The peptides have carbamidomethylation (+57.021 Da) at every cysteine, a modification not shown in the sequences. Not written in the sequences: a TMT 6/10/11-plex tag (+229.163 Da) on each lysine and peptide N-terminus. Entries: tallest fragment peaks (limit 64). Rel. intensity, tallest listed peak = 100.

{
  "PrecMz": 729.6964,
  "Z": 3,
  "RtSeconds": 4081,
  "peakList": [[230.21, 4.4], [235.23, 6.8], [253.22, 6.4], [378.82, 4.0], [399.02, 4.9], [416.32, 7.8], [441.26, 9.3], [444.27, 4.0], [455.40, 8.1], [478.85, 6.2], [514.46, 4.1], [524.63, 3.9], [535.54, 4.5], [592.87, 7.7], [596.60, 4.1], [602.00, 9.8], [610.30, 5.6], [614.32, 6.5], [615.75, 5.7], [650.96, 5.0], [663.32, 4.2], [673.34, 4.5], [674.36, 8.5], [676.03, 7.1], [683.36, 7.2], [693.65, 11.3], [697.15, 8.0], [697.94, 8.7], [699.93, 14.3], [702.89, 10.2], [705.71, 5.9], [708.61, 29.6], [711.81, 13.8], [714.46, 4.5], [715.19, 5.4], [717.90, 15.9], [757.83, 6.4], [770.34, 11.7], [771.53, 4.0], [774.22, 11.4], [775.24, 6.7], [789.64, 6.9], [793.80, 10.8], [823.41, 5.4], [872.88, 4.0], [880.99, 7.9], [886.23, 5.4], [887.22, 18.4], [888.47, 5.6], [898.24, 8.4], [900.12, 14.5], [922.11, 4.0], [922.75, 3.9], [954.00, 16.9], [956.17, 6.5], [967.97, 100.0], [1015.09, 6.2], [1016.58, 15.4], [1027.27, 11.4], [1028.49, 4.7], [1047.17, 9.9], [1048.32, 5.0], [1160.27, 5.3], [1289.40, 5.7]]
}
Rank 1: GEPTCLCIEQCKPH, firm, 99%
Formula: C86[13C]8H153N23[15N]2O28S3; Matched intensity: 38%; Bonds covered: 11 of 13; Peptide ends: one end was not made by the enzyme
Fragment annotation: [(610.30, "y3"), (614.32, "b4"), (770.34, "y4"), (771.53, "y4 13C"), (774.22, "b5"), (775.24, "b5 13C"), (886.23, "y12^2+"), (887.22, "b6"), (898.24, "y5"), (967.97, "b12^2+"), (1016.58, "b13^2+"), (1027.27, "y6"), (1047.17, "b7"), (1048.32, "b7 13C"), (1160.27, "b8"), (1289.40, "b9")]

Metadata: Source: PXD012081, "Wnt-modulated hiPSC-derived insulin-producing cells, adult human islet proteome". Material from Homo sapiens was analysed. The sample: run type: fraction series; material: hiPSC-derived pancreatic endocrine cells and adult pancreatic islets (mixed in TMT pool); extract: basic pH reversed-phase peptide fraction. Digestion protease: trypsin. The peptide ions were fragmented by CID; the mass spectrometer was Orbitrap Fusion. Fragment m/z values are accurate only to about 0.5.